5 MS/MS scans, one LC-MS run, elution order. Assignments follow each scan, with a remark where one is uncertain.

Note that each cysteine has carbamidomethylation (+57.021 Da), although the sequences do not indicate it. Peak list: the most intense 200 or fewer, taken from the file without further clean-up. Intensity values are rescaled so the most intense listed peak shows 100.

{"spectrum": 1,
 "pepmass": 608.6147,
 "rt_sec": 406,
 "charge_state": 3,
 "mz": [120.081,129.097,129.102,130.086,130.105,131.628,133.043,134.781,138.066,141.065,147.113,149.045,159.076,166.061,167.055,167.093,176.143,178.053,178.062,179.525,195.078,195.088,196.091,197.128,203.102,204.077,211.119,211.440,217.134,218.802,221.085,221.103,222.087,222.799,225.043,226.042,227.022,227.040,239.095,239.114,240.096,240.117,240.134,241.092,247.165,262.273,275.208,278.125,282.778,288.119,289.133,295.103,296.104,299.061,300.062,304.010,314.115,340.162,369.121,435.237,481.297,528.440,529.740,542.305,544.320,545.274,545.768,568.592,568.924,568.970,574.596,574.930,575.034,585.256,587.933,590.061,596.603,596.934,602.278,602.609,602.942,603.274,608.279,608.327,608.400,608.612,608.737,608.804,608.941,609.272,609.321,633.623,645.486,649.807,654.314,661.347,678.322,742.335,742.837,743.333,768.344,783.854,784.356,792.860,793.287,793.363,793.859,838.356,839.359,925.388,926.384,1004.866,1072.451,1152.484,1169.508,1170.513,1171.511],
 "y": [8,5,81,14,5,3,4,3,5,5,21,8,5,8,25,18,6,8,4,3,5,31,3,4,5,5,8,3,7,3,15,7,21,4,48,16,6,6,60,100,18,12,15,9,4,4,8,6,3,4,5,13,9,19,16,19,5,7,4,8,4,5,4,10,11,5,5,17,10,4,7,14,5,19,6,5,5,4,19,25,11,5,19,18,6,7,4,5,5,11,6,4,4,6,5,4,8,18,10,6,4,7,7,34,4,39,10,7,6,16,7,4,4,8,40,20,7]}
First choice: THTGEKPFSCNECKK isolated at M+1 [firm, 99%]
Calculated monoisotopic mass: 1821.8138 Da | From protein: Zinc finger protein 840 (ZNF840P, A6NDX5) | Species: Homo sapiens
Fragment assignments: 239.114 [b2], 129.102 [y1-H2O], 1169.508 [y9], 793.363 [y13²⁺ 13C], 792.860 [y13²⁺], 602.609 [precursor-NH3³⁺], 147.113 [y1], 1170.513 [y9 13C], 585.256 [y9²⁺], 608.279 [precursor³⁺], 602.278 [precursor-H2O³⁺], 742.335 [y12²⁺], 925.388 [y7], 130.086 [y1-NH3], 574.930 [y14³⁺ 13C], 240.117 [b2 13C], 602.942 [precursor-NH3³⁺ 13C], 609.272 [precursor³⁺ 13C3], 793.859 [y13²⁺ 13C2], 742.837 [y12²⁺ 13C], 275.208 [y2], 211.119 [a2], 120.081 [immonium F], 1152.484 [y9-NH3], 435.237 [y3], 678.322 [y5], 838.356 [y6], 784.356 [y13-H2O²⁺ 13C], 926.384 [y7 13C], 574.596 [y14³⁺], 608.612 [precursor³⁺ 13C], 783.854 [y13-H2O²⁺], 1171.511 [y9 13C2], 221.103 [b2-H2O], 340.162 [b3], 839.359 [y6 13C], 743.333 [y12²⁺ 13C2], 608.941 [precursor³⁺ 13C2], 603.274 [precursor-NH3³⁺ 13C2], 130.105 [y1-H2O 13C], 654.314 [b6], 133.043 [immonium C(cam)], 1072.451 [y8], 288.119 [int. TGE]

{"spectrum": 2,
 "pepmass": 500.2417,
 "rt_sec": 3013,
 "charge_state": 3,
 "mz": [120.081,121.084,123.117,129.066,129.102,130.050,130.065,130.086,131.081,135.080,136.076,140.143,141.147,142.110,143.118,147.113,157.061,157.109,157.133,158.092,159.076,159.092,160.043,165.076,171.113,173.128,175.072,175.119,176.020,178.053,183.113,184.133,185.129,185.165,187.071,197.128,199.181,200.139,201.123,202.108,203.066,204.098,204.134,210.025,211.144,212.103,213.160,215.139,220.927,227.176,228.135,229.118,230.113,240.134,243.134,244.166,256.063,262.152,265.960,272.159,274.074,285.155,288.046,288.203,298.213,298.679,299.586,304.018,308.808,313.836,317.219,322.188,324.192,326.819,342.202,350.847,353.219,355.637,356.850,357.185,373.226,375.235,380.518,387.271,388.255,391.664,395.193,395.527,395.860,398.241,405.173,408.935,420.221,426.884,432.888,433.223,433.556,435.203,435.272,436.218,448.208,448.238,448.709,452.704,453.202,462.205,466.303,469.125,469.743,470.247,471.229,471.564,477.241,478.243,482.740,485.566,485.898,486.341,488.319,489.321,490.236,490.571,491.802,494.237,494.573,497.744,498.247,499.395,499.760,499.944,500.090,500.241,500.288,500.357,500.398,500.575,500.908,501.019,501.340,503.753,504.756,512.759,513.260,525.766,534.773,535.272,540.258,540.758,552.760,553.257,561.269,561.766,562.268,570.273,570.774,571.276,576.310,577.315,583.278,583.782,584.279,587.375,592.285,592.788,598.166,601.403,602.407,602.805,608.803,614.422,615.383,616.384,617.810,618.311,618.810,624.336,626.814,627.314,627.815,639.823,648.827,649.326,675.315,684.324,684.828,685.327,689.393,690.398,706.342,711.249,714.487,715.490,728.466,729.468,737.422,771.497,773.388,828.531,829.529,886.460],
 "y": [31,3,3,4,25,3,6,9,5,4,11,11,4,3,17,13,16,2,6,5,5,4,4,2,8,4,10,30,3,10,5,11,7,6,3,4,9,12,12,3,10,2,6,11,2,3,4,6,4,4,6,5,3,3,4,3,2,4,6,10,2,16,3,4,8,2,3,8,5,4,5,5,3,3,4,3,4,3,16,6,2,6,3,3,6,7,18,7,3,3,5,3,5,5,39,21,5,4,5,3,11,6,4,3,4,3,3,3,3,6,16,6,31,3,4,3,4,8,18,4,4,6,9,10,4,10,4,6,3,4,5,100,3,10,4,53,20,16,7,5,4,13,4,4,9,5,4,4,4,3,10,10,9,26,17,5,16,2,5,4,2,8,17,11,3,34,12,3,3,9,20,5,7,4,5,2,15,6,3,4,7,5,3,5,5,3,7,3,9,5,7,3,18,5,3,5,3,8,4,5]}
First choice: SDIDEIVLVGGSTR and a calcium ion in place of two protons (+37.947 Da), position not fixed by the fragments [good, 90%]
From protein: Endoplasmic reticulum chaperone BiP (HSPA5, P11021) | Species: Homo sapiens
Fragment assignments: 500.241 [precursor³⁺], 432.888 [y12³⁺], 477.241 [y5], 175.119 [y1], 433.223 [y12³⁺ 13C], 395.193 [y11³⁺], 592.285 [y11²⁺], 576.310 [y6], 471.229 [y13³⁺], 592.788 [y11²⁺ 13C], 494.237 [precursor-H2O³⁺], 203.066 [b2], 175.072 [a2], 706.342 [y13²⁺], 534.773 [y10²⁺], 689.393 [y7], 395.527 [y11³⁺ 13C], 648.827 [y12²⁺], 471.564 [y13³⁺ 13C], 583.278 [y11-H2O²⁺], 158.092 [y1-NH3], 711.249 [b6], 433.556 [y12³⁺ 13C2], 649.326 [y12²⁺ 13C], 420.221 [y4], 535.272 [y10²⁺ 13C], 494.573 [precursor-H2O³⁺ 13C], 583.782 [y11-H2O²⁺ 13C], 639.823 [y12-H2O²⁺], 525.766 [y10-H2O²⁺], 598.166 [b5], 395.860 [y11³⁺ 13C2], 690.398 [y7 13C], 478.243 [y5 13C], 584.279 [y11-H2O²⁺ 13C2], 157.109 [y1-H2O], 577.315 [y6 13C]

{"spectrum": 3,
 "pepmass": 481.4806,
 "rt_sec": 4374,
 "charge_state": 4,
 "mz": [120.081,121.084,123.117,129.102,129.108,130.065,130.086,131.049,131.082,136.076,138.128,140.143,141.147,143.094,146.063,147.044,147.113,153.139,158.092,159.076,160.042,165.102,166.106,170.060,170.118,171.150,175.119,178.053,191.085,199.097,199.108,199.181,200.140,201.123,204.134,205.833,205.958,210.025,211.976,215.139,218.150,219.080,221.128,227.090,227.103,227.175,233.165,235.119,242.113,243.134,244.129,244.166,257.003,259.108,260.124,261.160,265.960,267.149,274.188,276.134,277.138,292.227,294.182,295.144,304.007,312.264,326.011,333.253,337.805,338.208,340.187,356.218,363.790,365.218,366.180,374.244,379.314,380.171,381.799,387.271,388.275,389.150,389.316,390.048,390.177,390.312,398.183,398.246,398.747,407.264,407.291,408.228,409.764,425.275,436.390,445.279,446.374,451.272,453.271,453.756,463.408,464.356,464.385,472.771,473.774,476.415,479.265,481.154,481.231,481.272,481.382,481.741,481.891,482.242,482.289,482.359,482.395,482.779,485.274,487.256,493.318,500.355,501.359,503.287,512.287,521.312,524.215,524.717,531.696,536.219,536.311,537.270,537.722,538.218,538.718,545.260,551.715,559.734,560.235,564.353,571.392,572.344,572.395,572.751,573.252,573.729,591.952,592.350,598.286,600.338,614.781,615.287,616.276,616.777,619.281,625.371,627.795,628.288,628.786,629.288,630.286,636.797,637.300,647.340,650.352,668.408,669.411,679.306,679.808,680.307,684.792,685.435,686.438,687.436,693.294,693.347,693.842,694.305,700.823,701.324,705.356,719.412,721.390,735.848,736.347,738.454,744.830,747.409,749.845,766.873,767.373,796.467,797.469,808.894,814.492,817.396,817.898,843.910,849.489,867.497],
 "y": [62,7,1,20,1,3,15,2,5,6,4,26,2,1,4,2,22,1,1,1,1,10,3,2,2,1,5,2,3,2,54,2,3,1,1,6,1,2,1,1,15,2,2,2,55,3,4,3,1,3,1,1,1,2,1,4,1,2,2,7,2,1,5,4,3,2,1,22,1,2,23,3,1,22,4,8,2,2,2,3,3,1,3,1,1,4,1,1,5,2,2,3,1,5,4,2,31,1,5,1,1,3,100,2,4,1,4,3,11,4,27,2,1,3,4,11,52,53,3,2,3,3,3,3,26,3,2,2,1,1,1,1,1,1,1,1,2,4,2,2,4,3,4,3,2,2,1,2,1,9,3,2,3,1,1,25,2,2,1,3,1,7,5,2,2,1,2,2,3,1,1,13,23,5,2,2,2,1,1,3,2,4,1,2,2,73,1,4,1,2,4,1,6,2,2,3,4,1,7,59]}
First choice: no confident match

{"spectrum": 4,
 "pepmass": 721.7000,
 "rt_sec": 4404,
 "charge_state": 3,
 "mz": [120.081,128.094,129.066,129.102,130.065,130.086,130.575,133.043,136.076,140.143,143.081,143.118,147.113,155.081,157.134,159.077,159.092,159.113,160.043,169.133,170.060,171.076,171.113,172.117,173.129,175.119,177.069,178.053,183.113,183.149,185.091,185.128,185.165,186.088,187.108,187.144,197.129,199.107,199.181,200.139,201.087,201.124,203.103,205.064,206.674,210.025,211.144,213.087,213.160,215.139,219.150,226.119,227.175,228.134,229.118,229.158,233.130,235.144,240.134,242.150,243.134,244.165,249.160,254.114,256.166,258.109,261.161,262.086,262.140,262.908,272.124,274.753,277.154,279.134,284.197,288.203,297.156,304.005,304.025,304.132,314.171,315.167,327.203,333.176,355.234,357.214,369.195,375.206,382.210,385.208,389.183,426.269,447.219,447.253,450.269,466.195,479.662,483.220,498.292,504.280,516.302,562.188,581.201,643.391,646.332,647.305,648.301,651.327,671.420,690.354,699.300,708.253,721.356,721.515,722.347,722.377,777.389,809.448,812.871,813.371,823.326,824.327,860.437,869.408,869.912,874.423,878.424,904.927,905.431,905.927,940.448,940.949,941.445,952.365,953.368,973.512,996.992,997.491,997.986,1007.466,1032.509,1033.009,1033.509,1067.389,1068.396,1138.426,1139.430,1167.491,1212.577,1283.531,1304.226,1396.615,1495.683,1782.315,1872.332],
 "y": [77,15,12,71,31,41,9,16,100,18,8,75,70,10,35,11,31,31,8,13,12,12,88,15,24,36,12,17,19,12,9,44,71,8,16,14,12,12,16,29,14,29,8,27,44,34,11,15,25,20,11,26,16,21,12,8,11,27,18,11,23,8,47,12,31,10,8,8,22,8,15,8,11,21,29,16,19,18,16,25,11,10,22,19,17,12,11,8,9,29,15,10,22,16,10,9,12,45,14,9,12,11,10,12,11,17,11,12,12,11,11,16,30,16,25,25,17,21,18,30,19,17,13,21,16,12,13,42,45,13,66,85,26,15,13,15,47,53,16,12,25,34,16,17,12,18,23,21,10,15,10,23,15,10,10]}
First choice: VAIAALEVLEEENLAENADK + a sodium ion in place of a proton (+21.982 Da) (site open) [good, 90%]
From protein: Ornithine aminotransferase, mitochondrial (OAT, P04181) | Species: Homo sapiens
Fragment assignments: 171.113 [b2], 940.949 [y17²⁺ 13C], 143.118 [a2], 129.102 [y1-H2O], 147.113 [y1], 940.448 [y17²⁺], 997.491 [y18²⁺ 13C], 996.992 [y18²⁺], 905.431 [y16²⁺ 13C], 904.927 [y16²⁺], 130.086 [y1-NH3], 1033.009 [y19²⁺ 13C], 256.166 [int. AIA], 813.371 [y14²⁺ 13C], 284.197 [b3], 385.208 [int. AALE], 941.445 [y17²⁺ 13C2], 1032.509 [y19²⁺], 1396.615 [y12], 447.219 [y4], 327.203 [int. AIAA], 262.140 [y2], 869.408 [y15²⁺], 333.176 [y3], 812.871 [y14²⁺], 355.234 [b4], 647.305 [y6], 869.912 [y15²⁺ 13C], 1033.509 [y19²⁺ 13C2], 997.986 [y18²⁺ 13C2], 172.117 [b2 13C], 1495.683 [y13], 1283.531 [y11], 905.927 [y16²⁺ 13C2], 874.423 [y8], 314.171 [int. ALE], 426.269 [b5], 315.167 [y3-H2O]

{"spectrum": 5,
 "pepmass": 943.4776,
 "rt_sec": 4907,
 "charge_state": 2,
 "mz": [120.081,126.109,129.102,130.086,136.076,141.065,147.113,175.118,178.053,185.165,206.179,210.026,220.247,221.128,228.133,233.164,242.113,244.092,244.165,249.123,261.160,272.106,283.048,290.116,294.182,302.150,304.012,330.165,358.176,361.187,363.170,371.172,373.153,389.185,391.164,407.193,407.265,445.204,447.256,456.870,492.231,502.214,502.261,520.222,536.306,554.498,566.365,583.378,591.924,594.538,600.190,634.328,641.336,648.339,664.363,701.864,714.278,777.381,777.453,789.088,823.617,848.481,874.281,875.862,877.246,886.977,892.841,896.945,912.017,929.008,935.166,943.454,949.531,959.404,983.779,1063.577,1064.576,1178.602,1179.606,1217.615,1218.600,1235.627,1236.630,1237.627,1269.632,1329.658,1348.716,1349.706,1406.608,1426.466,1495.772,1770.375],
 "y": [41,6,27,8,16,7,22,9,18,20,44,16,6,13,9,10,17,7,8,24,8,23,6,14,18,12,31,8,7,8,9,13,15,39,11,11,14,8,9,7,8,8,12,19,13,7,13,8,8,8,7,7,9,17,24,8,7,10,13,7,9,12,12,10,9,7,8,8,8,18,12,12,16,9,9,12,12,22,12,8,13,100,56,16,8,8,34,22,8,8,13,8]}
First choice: MSATFIGN[Deamidated]NTAIQELFK [tentative, 55%]; MSATFIGNN[Deamidated]TAIQELFK [tentative, 40%]
From protein: Tubulin beta-8 chain (TUBB8, Q3ZCM7) | Species: Homo sapiens
Fragment assignments (first sequence): 1235.627 [y11], 1236.630 [y11 13C], 120.081 [immonium F], 1348.716 [y12], 129.102 [y1-H2O], 664.363 [y5], 272.106 [b3-H2O], 147.113 [y1], 1178.602 [y10], 520.222 [b5-H2O], 294.182 [y2], 949.531 [y8], 1237.627 [y11 13C2], 373.153 [b4-H2O], 407.265 [y3], 290.116 [b3], 1495.772 [y13], 536.306 [y4], 1218.600 [y11-NH3], 777.453 [y6], 1064.576 [y9 13C], 848.481 [y7], 1179.606 [y10 13C], 1063.577 [y9], 391.164 [b4], 407.193 [int. SATF], 363.170 [a4], 1217.615 [y11-H2O], 130.086 [y1-NH3]

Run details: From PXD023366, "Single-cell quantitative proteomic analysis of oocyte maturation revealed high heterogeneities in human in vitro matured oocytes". The specimen is from Homo sapiens. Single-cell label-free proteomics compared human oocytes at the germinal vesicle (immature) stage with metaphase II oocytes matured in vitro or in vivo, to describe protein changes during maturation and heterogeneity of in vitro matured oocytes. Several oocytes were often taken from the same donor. The digest was prepared with trypsin. Instrument: Q Exactive HF; fragmentation: HCD.